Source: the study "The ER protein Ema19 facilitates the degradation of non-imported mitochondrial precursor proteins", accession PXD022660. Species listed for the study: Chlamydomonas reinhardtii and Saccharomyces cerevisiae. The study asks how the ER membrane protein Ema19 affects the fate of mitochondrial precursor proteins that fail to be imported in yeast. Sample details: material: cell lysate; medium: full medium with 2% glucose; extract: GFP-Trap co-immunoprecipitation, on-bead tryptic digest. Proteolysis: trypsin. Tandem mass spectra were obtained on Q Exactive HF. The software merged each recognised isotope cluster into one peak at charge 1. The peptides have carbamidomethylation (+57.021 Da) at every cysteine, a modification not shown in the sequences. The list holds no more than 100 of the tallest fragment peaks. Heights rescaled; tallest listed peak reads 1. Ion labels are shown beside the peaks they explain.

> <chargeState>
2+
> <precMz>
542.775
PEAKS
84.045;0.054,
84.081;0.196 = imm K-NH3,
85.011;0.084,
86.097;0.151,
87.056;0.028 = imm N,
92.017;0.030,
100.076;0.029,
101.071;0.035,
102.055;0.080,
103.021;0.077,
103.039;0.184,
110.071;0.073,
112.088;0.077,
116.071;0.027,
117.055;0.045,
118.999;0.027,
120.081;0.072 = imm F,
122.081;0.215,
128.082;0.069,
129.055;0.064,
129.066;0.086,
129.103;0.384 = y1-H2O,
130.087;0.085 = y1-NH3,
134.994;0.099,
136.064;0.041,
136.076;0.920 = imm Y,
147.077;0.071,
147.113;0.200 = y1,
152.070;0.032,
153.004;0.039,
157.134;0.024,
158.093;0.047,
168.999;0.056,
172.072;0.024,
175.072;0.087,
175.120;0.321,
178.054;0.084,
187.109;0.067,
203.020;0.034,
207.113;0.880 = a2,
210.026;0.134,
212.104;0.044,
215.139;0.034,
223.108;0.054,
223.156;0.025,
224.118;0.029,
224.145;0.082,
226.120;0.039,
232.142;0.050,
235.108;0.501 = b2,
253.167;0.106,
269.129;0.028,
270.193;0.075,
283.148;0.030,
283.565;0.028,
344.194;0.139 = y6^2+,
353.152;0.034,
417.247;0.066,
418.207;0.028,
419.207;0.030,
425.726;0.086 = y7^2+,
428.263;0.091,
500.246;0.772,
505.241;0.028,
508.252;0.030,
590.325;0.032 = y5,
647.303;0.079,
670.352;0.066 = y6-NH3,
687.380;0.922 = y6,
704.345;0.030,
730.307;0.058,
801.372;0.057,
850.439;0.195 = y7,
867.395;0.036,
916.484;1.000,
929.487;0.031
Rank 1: SFYPNSNKK, 0.90
Calculated mass: 1083.5349 Da; Intensity explained: 46%; Bonds covered: 4 of 8; Protein match: Nucleolar protein NET1 (NET1, P47035); Protein's organism: Saccharomyces cerevisiae; Observed mass: 1083.535 Da